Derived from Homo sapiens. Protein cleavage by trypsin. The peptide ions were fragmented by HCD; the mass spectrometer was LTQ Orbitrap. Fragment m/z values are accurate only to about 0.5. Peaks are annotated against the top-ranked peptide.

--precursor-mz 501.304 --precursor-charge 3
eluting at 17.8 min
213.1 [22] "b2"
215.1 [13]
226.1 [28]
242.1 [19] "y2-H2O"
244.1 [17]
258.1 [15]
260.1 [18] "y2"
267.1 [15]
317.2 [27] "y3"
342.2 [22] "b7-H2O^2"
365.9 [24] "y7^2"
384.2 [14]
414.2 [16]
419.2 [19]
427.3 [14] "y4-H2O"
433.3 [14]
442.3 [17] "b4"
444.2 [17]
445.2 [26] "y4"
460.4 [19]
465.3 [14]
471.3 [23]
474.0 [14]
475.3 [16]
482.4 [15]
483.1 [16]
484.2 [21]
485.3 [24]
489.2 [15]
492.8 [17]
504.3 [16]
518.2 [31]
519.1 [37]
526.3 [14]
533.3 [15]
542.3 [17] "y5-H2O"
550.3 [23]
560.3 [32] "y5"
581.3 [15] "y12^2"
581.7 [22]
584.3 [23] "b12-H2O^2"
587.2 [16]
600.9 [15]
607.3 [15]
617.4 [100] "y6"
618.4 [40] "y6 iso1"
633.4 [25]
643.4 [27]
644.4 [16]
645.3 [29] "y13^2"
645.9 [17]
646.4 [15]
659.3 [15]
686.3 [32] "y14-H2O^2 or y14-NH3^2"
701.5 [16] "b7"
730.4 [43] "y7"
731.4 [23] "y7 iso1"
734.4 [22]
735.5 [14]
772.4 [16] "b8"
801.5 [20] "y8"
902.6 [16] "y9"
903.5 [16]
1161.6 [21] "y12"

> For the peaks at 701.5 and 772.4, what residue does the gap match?
The step is 70.9; alanine (A) has residue mass 71.0 and matches it.

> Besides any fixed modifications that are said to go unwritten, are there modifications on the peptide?
Modifications to report: none.

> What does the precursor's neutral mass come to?
Neutral mass = 3 × (m/z − 1.00728) = 1500.890 Da.

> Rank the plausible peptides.
  IVKTSATALGDKGLK | 99%

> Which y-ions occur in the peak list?
y2, y3, y4, y5, y6, y7, y8, y9, y12 and y13.

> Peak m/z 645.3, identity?
The ion y13^2 gives the peak at m/z 645.3; it corresponds to the last 13 residues (KTSATALGDKGLK), charge 2+.

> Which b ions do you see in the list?
b2, b4, b7 and b8.